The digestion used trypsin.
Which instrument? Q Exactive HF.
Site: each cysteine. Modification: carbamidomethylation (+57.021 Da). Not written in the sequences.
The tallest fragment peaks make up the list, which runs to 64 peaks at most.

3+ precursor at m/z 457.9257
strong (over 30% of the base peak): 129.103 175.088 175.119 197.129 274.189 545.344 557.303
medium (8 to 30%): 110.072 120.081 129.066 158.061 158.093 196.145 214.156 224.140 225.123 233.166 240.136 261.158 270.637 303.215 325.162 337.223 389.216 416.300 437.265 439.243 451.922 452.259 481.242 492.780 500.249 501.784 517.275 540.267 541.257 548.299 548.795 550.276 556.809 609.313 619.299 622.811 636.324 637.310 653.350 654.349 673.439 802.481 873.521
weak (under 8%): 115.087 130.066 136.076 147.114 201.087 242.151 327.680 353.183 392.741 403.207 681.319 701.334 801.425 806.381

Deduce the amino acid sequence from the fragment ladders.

A neutral mass of 1370.755 Da follows from the precursor at m/z 457.9257 with charge 3+.

y series, C-terminal end first, starting from the mass of water plus a proton (19.018):
y1 175.119: +156.101 = R
y2 303.215: +128.096 = K
y3 416.300: +113.085 = L/I
y4 545.344: +129.044 = E
y5 673.439: +128.095 = K
y6 802.481: +129.042 = E
y7 873.521: +71.040 = A
How far from the last y ion to MH+? 498.24 = an open gap

What the steps support is {498.24}AEKELKR; they leave the rest open. Mass does not tell L from I, so L stands for either.

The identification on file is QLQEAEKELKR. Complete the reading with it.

- QLQE: calculated 498.244, observed 498.24
Peptide mass: 1370.752 Da (calculated).

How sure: near certain, 99%
Ions assigned: 175.119 (y1), 557.303 (y9-NH3 2+), 545.344 (y4), 452.259 (prec-H2O 3+ iso1), 451.922 (prec-H2O 3+), 416.300 (y3), 673.439 (y5), 492.780 (y8-H2O 2+), 556.809 (y9-H2O 2+), 437.265 (y7 2+), 337.223 (y5 2+), 501.784 (y8 2+), 214.156 (a2), 158.093 (y1-NH3), 481.242 (b4-H2O), 225.123 (b2-NH3), 224.140 (b2-H2O), 303.215 (y2), 873.521 (y7), 802.481 (y6), 353.183 (b3-NH3), 242.151 (b2), 681.319 (b6-H2O), 392.741 (y6-H2O 2+)